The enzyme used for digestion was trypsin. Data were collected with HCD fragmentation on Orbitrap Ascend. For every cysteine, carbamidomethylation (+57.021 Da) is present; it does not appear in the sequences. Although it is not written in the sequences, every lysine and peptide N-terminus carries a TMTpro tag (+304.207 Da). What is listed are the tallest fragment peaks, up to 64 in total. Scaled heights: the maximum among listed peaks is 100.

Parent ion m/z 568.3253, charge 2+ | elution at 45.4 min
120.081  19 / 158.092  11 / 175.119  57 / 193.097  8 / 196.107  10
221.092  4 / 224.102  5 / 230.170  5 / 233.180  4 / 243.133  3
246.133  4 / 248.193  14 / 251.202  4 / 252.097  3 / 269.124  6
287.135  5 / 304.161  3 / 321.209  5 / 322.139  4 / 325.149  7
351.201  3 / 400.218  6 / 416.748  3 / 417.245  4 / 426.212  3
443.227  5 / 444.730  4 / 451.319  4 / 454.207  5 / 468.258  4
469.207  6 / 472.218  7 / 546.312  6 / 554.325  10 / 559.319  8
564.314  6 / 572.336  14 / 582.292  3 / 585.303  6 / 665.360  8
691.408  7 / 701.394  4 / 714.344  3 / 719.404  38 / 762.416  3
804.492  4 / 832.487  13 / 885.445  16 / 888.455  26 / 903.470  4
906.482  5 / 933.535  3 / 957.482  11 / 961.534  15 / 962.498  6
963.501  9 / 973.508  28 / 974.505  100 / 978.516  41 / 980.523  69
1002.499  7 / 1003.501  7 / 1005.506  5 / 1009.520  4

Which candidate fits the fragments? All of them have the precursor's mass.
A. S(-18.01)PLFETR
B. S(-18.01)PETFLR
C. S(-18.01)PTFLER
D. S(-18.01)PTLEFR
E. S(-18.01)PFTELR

Option C: S(-18.01)PTFLER.

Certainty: 0.90
Peak identities: 120.081 -> immonium F | 158.092 -> y(1)-NH3 | 175.119 -> y(1) | 287.135 -> y(2)-NH3 | 304.161 -> y(2) | 400.218 -> y(3)-NH3 | 417.245 -> y(3) | 554.325 -> b(3)-H2O | 559.319 -> p-H2O^2 | 564.314 -> y(4) | 572.336 -> b(3) | 665.360 -> y(5) | 691.408 -> a(4) | 701.394 -> b(4)-H2O | 719.404 -> b(4) | 762.416 -> y(6) | 804.492 -> a(5) | 832.487 -> b(5) | 933.535 -> a(6) | 961.534 -> b(6)